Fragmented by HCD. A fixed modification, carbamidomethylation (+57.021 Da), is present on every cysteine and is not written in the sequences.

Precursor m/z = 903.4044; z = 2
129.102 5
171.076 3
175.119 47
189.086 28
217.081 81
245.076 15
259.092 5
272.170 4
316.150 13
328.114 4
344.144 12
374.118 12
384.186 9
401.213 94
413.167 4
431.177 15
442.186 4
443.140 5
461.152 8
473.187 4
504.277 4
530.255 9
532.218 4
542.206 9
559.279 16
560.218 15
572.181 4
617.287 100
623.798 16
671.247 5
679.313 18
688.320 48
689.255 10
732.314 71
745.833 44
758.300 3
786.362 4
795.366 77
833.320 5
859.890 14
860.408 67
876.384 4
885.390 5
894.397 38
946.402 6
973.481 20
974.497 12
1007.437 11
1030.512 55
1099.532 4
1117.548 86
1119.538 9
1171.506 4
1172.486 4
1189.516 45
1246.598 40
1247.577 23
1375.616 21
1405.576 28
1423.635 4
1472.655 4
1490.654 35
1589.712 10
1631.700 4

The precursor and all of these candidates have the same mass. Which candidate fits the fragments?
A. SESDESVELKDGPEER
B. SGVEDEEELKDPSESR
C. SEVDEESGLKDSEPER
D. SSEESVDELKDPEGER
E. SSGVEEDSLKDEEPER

The peptide is SEVDEESGLKDSEPER (C).

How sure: high
Labelled peaks:
* 175.119 = y1
* 189.086 = a2
* 217.081 = b2
* 245.076 = int(DE)
* 259.092 = int(EE)
* 316.150 = b3
* 344.144 = int(EVD)
* 374.118 = int(DEE)
* 384.186 = y3-NH3
* 401.213 = y3
* 413.167 = b4-H2O
* 431.177 = b4
* 461.152 = int(DEES)
* 473.187 = int(EVDE)
* 530.255 = y4
* 542.206 = b5-H2O
* 559.279 = y10^2+
* 560.218 = b5
* 617.287 = y5
* 623.798 = y11^2+
* 671.247 = b6-H2O
* 679.313 = y12-H2O^2+
* 688.320 = y12^2+
* 689.255 = b6
* 732.314 = y6
* 745.833 = y13^2+
* 786.362 = y14-H2O^2+
* 795.366 = y14^2+
* 833.320 = b8
* 859.890 = y15^2+
* 860.408 = y7
* 894.397 = prec-H2O^2+
* 946.402 = b9
* 973.481 = y8
* 1030.512 = y9
* 1099.532 = y10-H2O
* 1117.548 = y10
* 1171.506 = b11-H2O
* 1172.486 = b11-NH3
* 1189.516 = b11
* 1246.598 = y11
* 1375.616 = y12
* 1405.576 = b13
* 1472.655 = y13-H2O
* 1490.654 = y13
* 1589.712 = y14
* 1631.700 = b15